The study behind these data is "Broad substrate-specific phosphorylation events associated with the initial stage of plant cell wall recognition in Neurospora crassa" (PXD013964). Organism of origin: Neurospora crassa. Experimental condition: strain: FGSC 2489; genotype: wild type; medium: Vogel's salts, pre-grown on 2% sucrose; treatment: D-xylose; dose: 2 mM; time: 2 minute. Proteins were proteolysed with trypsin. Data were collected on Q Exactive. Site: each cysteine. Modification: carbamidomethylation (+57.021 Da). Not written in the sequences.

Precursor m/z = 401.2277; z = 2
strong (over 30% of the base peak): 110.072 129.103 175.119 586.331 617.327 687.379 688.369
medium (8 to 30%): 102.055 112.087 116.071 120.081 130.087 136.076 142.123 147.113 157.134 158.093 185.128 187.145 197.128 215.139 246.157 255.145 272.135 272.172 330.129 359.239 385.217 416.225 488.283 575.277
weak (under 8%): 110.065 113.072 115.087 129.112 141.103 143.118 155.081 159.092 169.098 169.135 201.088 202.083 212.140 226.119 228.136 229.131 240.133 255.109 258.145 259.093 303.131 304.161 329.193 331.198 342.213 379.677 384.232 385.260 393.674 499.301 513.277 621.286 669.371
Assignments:
m/z 102.06: imm. E
m/z 112.09: imm. R-NH3
m/z 129.11: imm. R
m/z 157.13: a2
m/z 158.09: y1-NH3
m/z 175.12: y1
m/z 185.13: b2
m/z 229.13: y2-NH3
m/z 246.16: y2
m/z 330.13: int AEE
m/z 342.21: y3-NH3
m/z 359.24: y3
m/z 488.28: y4
m/z 617.33: y5
m/z 688.37: y6
Peptide call: IAEEIAR
Conf.: 99%
Modifications: none; Elemental formula: C34H60N10O12; Calculated monoisotopic mass: 800.4392 Da; Error: +2.0 ppm; Share of listed intensity explained: 38%; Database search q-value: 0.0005; Protein's organism: Neurospora crassa; Observed mass: 800.441 Da